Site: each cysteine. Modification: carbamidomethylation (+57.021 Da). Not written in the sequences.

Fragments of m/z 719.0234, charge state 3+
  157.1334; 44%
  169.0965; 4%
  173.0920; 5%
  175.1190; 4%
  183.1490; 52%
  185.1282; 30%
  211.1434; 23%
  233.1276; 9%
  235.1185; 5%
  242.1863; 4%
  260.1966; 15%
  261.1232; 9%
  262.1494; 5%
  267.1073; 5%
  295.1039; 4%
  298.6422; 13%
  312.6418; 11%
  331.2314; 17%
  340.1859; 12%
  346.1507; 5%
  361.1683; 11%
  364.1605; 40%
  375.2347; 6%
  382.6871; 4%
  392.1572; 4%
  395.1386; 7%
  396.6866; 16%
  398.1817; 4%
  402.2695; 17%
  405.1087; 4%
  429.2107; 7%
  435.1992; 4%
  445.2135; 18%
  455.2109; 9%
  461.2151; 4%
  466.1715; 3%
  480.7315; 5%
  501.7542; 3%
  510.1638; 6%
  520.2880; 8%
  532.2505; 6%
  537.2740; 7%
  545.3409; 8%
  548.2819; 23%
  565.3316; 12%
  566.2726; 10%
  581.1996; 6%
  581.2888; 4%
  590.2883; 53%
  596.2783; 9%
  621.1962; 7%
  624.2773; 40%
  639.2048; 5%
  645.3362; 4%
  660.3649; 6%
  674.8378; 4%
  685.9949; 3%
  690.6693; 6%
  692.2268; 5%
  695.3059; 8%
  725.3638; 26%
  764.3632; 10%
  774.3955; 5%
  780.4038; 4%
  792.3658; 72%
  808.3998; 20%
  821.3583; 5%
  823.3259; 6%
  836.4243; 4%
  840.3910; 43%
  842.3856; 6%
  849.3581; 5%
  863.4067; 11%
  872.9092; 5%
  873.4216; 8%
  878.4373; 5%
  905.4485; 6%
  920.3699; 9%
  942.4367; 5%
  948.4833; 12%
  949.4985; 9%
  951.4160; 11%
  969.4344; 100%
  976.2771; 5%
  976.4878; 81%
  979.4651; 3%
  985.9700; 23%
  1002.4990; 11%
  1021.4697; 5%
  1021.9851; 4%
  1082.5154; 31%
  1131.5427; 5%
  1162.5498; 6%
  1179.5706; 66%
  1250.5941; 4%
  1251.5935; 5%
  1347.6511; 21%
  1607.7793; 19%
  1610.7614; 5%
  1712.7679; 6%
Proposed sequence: LAPEHPYPAPIEDCYAALK
How sure: very high, 99%
Modifications: only the fixed ones
Formula: C99H147N23O29S
Error: +1.3 ppm
Share of listed intensity explained: 70%
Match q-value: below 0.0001
Taxon: Bacillus atrophaeus
Order taken from the database: L1-A2, P3-E4, L18-K19
Marked peaks: a(2) at 157.1334 | AP internal at 169.0965 | PI-CO internal at 183.1490 | b(2) at 185.1282 | PI internal at 211.1434 | PY-CO internal at 233.1276 | HP internal at 235.1185 | y(2)-H2O at 242.1863 | y(2) at 260.1966 | PY internal at 261.1232 | EH internal at 267.1073 | y(3) at 331.2314 | PIE internal at 340.1859 | PEH-H2O internal at 346.1507 | PEH internal at 364.1605 | CYA internal at 395.1386 | HPY internal at 398.1817 | y(4) at 402.2695 | EDC internal at 405.1087 | PYPA internal at 429.2107 | APEH internal at 435.1992 | PIED internal at 455.2109 | PEHP internal at 461.2151 | CYAA internal at 466.1715 | DCYA internal at 510.1638 | a(5) at 520.2880 | b(10)^2 at 537.2740 | b(5) at 548.2819 | y(5) at 565.3316 | y(10)-H2O^2 at 581.2888 | y(10)^2 at 590.2883 | PEHPY internal at 624.2773 | b(6) at 645.3362 | y(6) at 725.3638 | a(7) at 780.4038 | b(7) at 808.3998 | y(7) at 840.3910 | y(15)^2 at 872.9092 | b(8) at 905.4485 | y(8)-H2O at 951.4160 | y(8) at 969.4344 | b(9) at 976.4878 | y(17)^2 at 985.9700 | y(9) at 1082.5154 | y(10)-NH3 at 1162.5498 | y(10) at 1179.5706 | y(11) at 1250.5941 | y(11)+i at 1251.5935 | y(12) at 1347.6511 | y(14) at 1607.7793

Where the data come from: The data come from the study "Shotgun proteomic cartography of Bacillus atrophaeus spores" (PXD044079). The sample was sourced from Bacillus atrophaeus ATCC 9372. Experimental condition: strain: ATCC 9372; material: spores; extract: SDS-PAGE single band, trypsin digest. Digested with trypsin. For these measurements the instrument was Q Exactive HF.